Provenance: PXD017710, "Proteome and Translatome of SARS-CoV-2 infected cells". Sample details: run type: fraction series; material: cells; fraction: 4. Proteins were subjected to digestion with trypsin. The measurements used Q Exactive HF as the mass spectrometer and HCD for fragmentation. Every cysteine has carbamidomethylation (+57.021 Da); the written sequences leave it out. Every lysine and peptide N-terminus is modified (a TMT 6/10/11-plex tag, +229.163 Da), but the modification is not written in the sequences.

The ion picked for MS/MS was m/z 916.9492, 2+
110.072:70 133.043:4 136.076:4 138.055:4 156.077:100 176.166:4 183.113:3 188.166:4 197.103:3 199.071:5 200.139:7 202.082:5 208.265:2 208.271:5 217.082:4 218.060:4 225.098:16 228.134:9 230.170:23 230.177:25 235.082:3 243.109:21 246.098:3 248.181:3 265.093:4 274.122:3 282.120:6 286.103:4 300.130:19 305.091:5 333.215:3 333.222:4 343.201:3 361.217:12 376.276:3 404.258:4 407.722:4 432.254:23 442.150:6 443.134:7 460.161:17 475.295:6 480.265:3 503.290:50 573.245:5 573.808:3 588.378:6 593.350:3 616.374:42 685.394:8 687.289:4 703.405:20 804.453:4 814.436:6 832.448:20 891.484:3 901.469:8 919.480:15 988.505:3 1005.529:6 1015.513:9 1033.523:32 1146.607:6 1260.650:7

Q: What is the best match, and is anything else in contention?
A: MAAISESNINLCGSH, probability 99%

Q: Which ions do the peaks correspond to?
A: {"H immonium": 110.072, "C(cam) immonium": 133.043, "y1": 156.077, "int. SE-H2O": 199.071, "int. NI-CO": 200.139, "int. SN": 202.082, "int. SE": 217.082, "int. CG": 218.060, "y2-H2O": 225.098, "int. NI": 228.134, "intact tag": 230.170, "y2": 243.109, "int. LC": 274.122, "y3-H2O": 282.120, "y3": 300.130, "int. CGS": 305.091, "a1": 333.215, "int. AAIS": 343.201, "b1": 361.217, "a2": 404.258, "b2": 432.254, "y4-H2O": 442.150, "y4": 460.161, "a3": 475.295, "b3": 503.290, "y5": 573.245, "a4": 588.378, "b4": 616.374, "b5-H2O": 685.394, "y6": 687.289, "b5": 703.405, "a6": 804.453, "b6-H2O": 814.436, "b6": 832.448, "a7": 891.484, "b7-H2O": 901.469, "b7": 919.480, "a8": 1005.529, "b8-H2O": 1015.513, "b8": 1033.523, "b9": 1146.607, "b10": 1260.650}

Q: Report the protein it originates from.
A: Transketolase (TKT, P29401), residues 402 to 416.